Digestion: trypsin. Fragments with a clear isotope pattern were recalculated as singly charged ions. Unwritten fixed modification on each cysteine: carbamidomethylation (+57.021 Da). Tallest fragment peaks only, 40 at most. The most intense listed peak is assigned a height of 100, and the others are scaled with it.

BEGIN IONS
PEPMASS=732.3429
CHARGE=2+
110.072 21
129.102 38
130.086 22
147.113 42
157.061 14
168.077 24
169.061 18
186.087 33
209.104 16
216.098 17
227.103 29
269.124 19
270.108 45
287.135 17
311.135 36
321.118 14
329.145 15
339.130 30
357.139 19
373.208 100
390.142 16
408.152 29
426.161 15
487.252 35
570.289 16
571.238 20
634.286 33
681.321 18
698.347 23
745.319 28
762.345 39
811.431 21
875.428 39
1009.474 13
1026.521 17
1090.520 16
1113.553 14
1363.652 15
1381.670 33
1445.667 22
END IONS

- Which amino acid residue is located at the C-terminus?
  That is lysine (K).

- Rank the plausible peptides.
  QGTSSQIQM(+15.99)NPEK
Match confidence: firm, 99%
Not ruled out: none

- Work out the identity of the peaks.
  y1 147.113, y3 373.208, y4 487.252, y5 634.286, y6 762.345, y7 875.428, y9 1090.520, b2 186.087, b3 287.135, y1-H2O 129.102, y1-NH3 130.086, y5-CH4SO 570.289, y6-CH4SO 698.347, y6-NH3 745.319, y7-CH4SO 811.431, y9-CH4SO 1026.521, y10-CH4SO 1113.553, b2-H2O 168.077, b2-NH3 169.061, b3-H2O 269.124, b3-NH3 270.108, b4-NH3 357.139, SQ internal 216.098, PE internal 227.103, QM(+15.99)N internal 390.142

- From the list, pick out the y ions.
  y1, y3, y4, y5, y6, y7 and y9.

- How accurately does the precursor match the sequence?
  The calculated m/z is 732.3434, so the error is -0.7 ppm.